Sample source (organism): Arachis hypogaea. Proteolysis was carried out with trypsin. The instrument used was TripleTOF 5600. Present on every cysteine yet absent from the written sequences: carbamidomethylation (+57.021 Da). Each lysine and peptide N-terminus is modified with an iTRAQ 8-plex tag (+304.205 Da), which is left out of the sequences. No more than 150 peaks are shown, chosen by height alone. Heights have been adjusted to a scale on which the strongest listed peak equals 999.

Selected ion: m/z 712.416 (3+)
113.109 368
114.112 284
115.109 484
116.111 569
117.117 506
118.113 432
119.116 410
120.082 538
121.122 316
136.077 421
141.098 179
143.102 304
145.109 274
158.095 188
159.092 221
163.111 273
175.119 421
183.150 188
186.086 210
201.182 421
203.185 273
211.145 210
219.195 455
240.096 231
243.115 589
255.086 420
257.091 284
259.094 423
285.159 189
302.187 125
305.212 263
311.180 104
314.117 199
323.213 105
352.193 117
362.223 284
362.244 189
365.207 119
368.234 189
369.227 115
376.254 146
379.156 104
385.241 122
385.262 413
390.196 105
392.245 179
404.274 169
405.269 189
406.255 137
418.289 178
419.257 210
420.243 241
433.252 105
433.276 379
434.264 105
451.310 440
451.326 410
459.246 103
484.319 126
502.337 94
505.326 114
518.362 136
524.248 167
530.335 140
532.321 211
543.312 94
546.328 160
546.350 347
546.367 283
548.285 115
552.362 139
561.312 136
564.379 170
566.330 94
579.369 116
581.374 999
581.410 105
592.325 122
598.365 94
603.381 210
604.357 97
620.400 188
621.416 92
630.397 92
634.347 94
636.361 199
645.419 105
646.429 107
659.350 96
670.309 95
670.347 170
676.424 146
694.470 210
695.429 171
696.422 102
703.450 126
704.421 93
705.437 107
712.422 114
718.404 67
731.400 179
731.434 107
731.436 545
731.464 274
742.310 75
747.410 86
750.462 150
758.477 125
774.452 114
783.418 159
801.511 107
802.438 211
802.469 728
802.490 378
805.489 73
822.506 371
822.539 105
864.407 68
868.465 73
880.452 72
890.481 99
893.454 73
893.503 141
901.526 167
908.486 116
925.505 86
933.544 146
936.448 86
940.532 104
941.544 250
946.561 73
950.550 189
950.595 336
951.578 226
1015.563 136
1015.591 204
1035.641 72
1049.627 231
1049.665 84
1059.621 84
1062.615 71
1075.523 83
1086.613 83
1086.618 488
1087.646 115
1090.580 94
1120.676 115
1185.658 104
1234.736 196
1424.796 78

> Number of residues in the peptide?
It has 18 residues.

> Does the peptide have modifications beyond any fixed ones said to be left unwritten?
No, none.

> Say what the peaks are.
581.374 -> y5; 802.469 -> b6; 116.111 -> reporter ion; 731.436 -> b5; 117.117 -> reporter ion; 1086.618 -> b9; 115.109 -> reporter ion; 118.113 -> reporter ion; 175.119 -> y1; 385.262 -> y3; 119.116 -> reporter ion; 433.276 -> b2; 822.506 -> y7; 113.109 -> reporter ion; 546.350 -> b3; 950.595 -> y8; 121.122 -> reporter ion; 114.112 -> reporter ion; 305.212 -> cleaved tag; 1049.627 -> y9; 694.470 -> y6; 603.381 -> b4; 1015.591 -> b8; 1234.736 -> y11; 368.234 -> y3-NH3; 405.269 -> a2; 158.095 -> y1-NH3; 901.526 -> b7; 933.544 -> y8-NH3; 518.362 -> a3; 484.319 -> y4; 1120.676 -> y10; 712.422 -> parent+++; 1424.796 -> b12-NH3; 805.489 -> y7-NH3

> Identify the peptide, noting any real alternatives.
GALGQAVNAVQQLPVPIR, probability 99%

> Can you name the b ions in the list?
b2, b3, b4, b5, b6, b7, b8 and b9.

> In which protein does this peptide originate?
Plastid lipid-associated protein/fibrillin conserved domain-containing protein (Ahy_A09g045640, A0A445BMV2), residues 228 to 245; it is shared, with other genes numbering 1.

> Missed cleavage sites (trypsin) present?
Count: 0.

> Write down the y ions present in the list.
y1, y3, y4, y5, y6, y7, y8, y9, y10 and y11.